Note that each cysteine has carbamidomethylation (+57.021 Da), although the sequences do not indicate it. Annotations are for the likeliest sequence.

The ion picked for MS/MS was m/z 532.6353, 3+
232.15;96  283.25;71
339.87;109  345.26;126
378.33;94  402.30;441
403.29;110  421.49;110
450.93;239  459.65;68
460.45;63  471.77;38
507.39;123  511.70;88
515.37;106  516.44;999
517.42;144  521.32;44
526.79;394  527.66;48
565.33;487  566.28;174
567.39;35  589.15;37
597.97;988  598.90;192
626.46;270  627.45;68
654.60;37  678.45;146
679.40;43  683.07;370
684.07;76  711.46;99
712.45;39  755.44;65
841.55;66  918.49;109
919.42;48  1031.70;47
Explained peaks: 232.15 y2; 283.25 y5++; 339.87 y6++; 345.26 y3; 378.33 b7++; 402.30 y4; 403.29 y4 13C; 421.49 y7++; 450.93 b8-H2O++; 459.65 b8++; 471.77 y8++; 507.39 b9-H2O++; 516.44 b9++; 526.79 precursor-H2O+++; 565.33 y5; 566.28 y5 13C; 597.97 b10++; 626.46 b11++ or a6; 654.60 b6; 678.45 y6; 679.40 y6 13C; 683.07 b12++; 711.46 b13++ or y13-H2O++; 755.44 b7; 841.55 y7; 918.49 b8; 919.42 b8 13C; 1031.70 b9
Sequence: RVEVGLTYIYGIGR (prob. 99%)
Chemical formula: C73H118N20O20; Calculated monoisotopic mass: 1594.8831 Da; Explained intensity: 86%; Bonds covered: 7 of 13; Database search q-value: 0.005; Protein: Small ribosomal subunit protein uS13 (rpsM, A0A0U3EDD8); Residues: 14-27; Neutral mass: 1594.884 Da

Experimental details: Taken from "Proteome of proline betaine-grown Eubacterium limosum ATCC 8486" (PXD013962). Material from Eubacterium limosum was analysed. The study asks which enzymes let the human gut acetogen Eubacterium limosum demethylate proline betaine to N-methyl proline. Cells grown on defined medium with proline betaine were profiled by proteomics, and the proteomes were compared with lactate-grown cells to find the proline betaine:tetrahydrofolate methyltransferase system. Anaerobic cultures harvested at OD600 0.45; cryogrinding, RIPA and urea/thiourea lysis, TCA precipitation, trypsin digestion; 2D LC (high-pH C18, 8 fractions, then low-pH C18) on Orbitrap Fusion with CID/ETD ion-trap MS2. Proteolysis: trypsin. Spectra from Orbitrap Fusion. Fragments were measured at unit resolution, so match them within 0.5 m/z.